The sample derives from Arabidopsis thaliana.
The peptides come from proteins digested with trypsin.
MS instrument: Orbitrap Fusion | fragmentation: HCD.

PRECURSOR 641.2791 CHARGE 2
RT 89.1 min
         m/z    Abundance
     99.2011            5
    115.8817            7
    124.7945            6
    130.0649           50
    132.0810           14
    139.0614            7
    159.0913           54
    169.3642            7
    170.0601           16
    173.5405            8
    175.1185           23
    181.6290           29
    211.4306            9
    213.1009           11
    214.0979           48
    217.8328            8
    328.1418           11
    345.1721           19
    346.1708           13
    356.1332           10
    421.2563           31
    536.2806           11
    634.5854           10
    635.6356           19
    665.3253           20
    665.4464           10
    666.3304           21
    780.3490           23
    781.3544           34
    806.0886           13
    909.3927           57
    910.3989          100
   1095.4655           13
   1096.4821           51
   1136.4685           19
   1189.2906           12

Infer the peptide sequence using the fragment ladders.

Precursor m/z 641.2791, charge 2+, neutral mass 1280.544 Da.

In the y series, reading runs from the C-terminus and begins at water plus a proton (19.018):
y1 175.1185: +156.1007 = R
y3 421.2563: +246.1378 = tentatively F + V, order unknown
y4 536.2806: +115.0243 = D
y5 665.3253: +129.0447 = E
y6 780.3490: +115.0237 = D
y7 909.3927: +129.0437 = E
y8 1095.4655: +186.0728 = W
Final y -> MH+: 186.09 = W

That gives WWEDED[246.1378]R; these steps do not settle the rest.

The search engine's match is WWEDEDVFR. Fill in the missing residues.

VF weighs 246.137, for the gap of 246.1378.
The peptide's calculated mass is 1280.546 Da.

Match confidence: 99%
Peak identities:
159.0913 imm(W)
175.1185 y(1)
345.1721 a(2)
421.2563 y(3)
536.2806 y(4)
665.3253 y(5)
780.3490 y(6)
909.3927 y(7)
1095.4655 y(8)